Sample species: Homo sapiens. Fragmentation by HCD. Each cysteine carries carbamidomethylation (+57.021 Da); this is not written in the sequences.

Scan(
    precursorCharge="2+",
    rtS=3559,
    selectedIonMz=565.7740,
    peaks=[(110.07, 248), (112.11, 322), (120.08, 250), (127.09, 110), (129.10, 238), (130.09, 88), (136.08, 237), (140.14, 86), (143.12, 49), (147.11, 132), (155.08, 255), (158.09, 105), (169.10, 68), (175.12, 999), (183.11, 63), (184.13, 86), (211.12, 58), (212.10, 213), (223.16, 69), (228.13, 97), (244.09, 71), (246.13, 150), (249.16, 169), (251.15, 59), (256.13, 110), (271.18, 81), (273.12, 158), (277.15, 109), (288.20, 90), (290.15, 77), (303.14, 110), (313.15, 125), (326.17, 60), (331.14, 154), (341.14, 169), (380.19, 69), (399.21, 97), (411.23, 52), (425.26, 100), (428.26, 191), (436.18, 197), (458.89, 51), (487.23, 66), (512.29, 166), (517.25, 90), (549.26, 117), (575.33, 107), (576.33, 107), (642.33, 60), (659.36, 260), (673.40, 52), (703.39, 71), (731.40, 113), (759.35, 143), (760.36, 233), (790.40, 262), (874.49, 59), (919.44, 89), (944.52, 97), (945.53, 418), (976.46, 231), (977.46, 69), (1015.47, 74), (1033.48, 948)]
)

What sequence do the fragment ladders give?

Since the precursor at m/z 565.7740 has charge 2+, its neutral mass is 1129.533 Da.

y series (read from the C-terminus; start 19.018, water plus a proton):
y1 175.12: +156.10 = R
y2 288.20: +113.08 = L/I
y3 425.26: +137.06 = H
y4 512.29: +87.03 = S
y5 659.36: +147.07 = F
y6 790.40: +131.04 = M
y7 919.44: +129.04 = E
y8 976.46: +57.02 = G
y9 1033.48: +57.02 = G
Remaining mass between the last y ion and MH+: 97.06 = P

b-ion series, N-terminus onward, starting at 1.007 (a proton):
b2 155.08: +154.07 = a gap that fits G + P (order open)
b3 212.10: +57.02 = G
b4 341.14: +129.04 = E

PGGEMFSHLR is the matched peptide, and its calculated mass is 1129.534 Da. Note that the steps do not separate L from I.

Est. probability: 99%
Annotation:
m/z 175.12: y1
m/z 288.20: y2
m/z 425.26: y3
m/z 512.29: y4
m/z 659.36: y5
m/z 790.40: y6
m/z 919.44: y7
m/z 976.46: y8
m/z 1033.48: y9
m/z 517.25: y9 2+
m/z 155.08: b2
m/z 212.10: b3
m/z 341.14: b4
m/z 158.09: y1-NH3
m/z 271.18: y2-NH3
m/z 642.33: y5-NH3
m/z 1015.47: y9-H2O
m/z 127.09: a2
m/z 313.15: a4
m/z 223.16: internal-HL-CO
m/z 244.09: internal-GGE
m/z 251.15: internal-HL
m/z 110.07: Imm-H
m/z 120.08: Imm-F